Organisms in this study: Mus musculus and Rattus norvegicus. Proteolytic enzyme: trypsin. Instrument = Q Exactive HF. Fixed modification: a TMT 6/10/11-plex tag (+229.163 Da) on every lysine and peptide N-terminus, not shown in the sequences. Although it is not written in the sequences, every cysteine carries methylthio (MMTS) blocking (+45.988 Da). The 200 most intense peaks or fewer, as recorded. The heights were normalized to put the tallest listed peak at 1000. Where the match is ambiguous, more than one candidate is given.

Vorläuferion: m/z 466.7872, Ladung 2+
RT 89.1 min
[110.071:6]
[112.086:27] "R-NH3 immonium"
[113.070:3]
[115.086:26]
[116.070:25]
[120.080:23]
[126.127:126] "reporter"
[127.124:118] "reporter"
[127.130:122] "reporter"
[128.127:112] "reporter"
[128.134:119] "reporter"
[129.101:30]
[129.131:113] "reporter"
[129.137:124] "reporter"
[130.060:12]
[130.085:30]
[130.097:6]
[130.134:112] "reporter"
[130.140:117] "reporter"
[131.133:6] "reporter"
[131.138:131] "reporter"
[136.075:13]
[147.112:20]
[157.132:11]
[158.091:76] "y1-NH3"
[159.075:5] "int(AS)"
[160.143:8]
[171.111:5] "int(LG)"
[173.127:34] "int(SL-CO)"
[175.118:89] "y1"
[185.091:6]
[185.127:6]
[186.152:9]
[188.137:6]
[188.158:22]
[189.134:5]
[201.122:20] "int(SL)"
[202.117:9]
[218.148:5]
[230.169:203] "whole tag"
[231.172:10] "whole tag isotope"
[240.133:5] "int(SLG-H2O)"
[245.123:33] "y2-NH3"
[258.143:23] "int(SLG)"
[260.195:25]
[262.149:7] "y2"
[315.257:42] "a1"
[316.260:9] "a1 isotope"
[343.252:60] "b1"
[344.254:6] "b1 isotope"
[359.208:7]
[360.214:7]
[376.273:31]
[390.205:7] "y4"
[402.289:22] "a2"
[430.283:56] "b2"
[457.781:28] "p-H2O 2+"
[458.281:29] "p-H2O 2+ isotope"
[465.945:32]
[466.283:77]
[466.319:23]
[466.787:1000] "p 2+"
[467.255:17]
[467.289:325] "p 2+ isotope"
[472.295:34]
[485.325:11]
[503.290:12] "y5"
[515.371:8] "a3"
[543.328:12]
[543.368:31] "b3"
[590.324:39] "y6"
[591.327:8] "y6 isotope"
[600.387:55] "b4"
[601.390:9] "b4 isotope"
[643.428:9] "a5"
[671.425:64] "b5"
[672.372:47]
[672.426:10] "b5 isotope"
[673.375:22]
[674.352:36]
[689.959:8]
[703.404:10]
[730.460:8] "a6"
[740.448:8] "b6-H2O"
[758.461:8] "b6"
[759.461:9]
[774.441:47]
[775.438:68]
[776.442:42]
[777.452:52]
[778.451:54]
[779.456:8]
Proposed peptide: LSLGASR
Confidence: confident
Modified residues: only the fixed ones | Molecular formula: C37[13C]4H74N11[15N]O12 | Error: -5.9 ppm | Share of listed intensity explained: 79% | Backbone bonds with an ion: 6 of 6 | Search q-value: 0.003 | Order not shown by the fragments: none